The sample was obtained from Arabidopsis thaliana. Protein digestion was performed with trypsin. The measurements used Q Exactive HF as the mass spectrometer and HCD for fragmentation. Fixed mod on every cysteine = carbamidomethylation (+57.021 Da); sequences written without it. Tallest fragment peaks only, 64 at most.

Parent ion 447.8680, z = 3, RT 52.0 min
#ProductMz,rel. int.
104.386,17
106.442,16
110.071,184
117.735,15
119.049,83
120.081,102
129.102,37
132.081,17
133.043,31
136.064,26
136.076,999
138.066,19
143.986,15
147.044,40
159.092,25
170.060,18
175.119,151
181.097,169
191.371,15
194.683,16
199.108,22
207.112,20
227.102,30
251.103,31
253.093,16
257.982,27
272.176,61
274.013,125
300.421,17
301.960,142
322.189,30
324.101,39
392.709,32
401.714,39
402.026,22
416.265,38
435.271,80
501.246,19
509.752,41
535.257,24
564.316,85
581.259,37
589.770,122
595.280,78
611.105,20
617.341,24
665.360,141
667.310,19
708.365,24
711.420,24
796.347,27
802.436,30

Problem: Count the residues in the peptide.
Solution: The peptide has 10 residues.

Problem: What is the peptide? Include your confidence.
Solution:
1. YCTDHTELFR (near certain, 99%)

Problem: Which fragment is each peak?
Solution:
mz,ion
175.119,y1
322.189,y2
435.271,y3
564.316,y4
665.360,y5
401.714,y6++
509.752,y8++
589.770,y9++
324.101,b2
392.709,y6-H2O++
501.246,y8-NH3++
581.259,y9-NH3++
253.093,internal DH
110.071,imm H
120.081,imm F
133.043,imm C(cam)
136.076,imm Y

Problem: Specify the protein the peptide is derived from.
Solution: Xaa-Pro dipeptidase (AT9943_LOCUS17037, A0A7G2F8D6), residues 51 to 60; number of other genes with the same peptide: 4.

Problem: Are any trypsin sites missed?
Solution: Zero missed sites.

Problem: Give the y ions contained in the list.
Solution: y1, y2, y3, y4, y5, y6, y8 and y9.

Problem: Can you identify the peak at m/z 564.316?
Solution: At m/z 564.316: y4, corresponding to the last 4 residues (ELFR), charge 1+.